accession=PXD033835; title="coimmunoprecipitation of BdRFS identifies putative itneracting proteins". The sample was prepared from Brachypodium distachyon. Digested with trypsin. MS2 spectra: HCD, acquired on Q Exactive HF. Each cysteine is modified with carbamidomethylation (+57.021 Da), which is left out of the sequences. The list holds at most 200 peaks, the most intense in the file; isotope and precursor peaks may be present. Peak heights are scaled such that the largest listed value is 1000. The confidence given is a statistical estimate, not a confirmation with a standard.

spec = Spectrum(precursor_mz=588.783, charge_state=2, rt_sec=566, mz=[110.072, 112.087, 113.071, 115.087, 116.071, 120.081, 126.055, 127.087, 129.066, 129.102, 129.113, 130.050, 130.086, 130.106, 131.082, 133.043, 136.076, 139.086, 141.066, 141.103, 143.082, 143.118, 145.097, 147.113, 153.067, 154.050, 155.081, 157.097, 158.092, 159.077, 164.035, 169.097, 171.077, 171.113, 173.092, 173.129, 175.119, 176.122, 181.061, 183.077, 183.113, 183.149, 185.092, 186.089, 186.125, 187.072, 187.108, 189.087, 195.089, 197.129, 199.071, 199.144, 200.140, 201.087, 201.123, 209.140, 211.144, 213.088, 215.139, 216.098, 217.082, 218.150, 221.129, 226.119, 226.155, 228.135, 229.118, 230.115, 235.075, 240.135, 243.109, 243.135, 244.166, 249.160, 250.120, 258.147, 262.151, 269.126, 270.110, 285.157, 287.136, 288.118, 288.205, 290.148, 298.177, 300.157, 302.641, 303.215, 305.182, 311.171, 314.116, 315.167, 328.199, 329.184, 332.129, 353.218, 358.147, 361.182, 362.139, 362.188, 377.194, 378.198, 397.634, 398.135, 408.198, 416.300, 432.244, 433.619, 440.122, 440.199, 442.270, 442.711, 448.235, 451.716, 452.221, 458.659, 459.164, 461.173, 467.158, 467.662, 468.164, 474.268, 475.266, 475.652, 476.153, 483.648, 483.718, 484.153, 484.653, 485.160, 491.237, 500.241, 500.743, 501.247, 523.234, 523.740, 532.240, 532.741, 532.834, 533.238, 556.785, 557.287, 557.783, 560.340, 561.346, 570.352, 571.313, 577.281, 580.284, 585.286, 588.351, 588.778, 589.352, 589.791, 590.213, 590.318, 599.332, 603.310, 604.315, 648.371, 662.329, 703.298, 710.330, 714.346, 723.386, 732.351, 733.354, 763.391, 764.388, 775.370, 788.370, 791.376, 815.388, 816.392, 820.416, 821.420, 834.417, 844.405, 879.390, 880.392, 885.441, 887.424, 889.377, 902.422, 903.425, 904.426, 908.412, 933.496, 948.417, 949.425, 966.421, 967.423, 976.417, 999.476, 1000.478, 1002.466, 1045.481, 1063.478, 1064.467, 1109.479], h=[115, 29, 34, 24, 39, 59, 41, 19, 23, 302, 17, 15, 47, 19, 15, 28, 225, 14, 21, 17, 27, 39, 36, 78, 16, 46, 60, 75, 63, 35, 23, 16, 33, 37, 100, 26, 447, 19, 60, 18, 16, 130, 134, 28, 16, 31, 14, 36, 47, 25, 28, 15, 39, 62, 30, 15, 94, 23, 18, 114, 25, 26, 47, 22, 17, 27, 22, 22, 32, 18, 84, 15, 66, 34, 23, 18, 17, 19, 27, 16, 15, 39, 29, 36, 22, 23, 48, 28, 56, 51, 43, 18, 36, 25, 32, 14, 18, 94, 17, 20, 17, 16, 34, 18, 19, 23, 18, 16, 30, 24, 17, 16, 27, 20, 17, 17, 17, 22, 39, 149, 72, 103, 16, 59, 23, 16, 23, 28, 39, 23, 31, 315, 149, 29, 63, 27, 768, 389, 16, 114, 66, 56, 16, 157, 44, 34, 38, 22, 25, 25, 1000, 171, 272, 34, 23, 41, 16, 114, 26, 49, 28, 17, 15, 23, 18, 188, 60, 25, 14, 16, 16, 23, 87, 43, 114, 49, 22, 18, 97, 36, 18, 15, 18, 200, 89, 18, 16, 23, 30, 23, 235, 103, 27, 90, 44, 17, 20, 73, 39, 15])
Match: IPSM[Oxidation]EEIADR
Reliability: 0.99
Theoretical neutral mass: 1175.5492 Da
Backbone bonds with an ion: 9 of 9
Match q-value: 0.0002
Peak labels: 112.087 -> imm(R-NH3), 129.113 -> imm(R), 158.092 -> y(1)-NH3, 175.119 -> y(1), 176.122 -> y(1) M+1, 183.149 -> a(2), 211.144 -> b(2), 290.148 -> y(2), 298.177 -> b(3), 300.157 -> int(IAD), 314.116 -> int(PSM[Oxidation]-H2O), 332.129 -> int(PSM[Oxidation]), 361.182 -> y(3), 362.188 -> y(3) M+1, 408.198 -> y(7)-CH4SO++, 440.199 -> y(7)++, 451.716 -> y(8)-CH4SO++, 452.221 -> y(8)-CH4SO++ M+1, 461.173 -> int(PSM[Oxidation]E), 474.268 -> y(4), 483.718 -> y(8)++, 500.241 -> y(9)-CH4SO++, 500.743 -> y(9)-CH4SO++ M+1, 501.247 -> y(9)-CH4SO++ M+2, 523.234 -> y(9)-H2O++, 523.740 -> y(9)-H2O++ M+1, 532.240 -> y(9)++, 532.741 -> y(9)++ M+1, 533.238 -> y(9)++ M+2, 556.785 -> precursor-CH4SO++, 557.287 -> precursor-CH4SO++ M+1, 590.213 -> int(PSM[Oxidation]EE), 603.310 -> y(5), 604.315 -> y(5) M+1, 703.298 -> b(6), 714.346 -> y(6)-H2O, 732.351 -> y(6), 733.354 -> y(6) M+1, 815.388 -> y(7)-CH4SO, 816.392 -> y(7)-CH4SO M+1, 879.390 -> y(7), 880.392 -> y(7) M+1, 887.424 -> b(8), 902.422 -> y(8)-CH4SO, 903.425 -> y(8)-CH4SO M+1, 904.426 -> y(8)-CH4SO M+2, 948.417 -> y(8)-H2O, 949.425 -> y(8)-H2O M+1, 966.421 -> y(8), 967.423 -> y(8) M+1, 999.476 -> y(9)-CH4SO, 1000.478 -> y(9)-CH4SO M+1, 1063.478 -> y(9)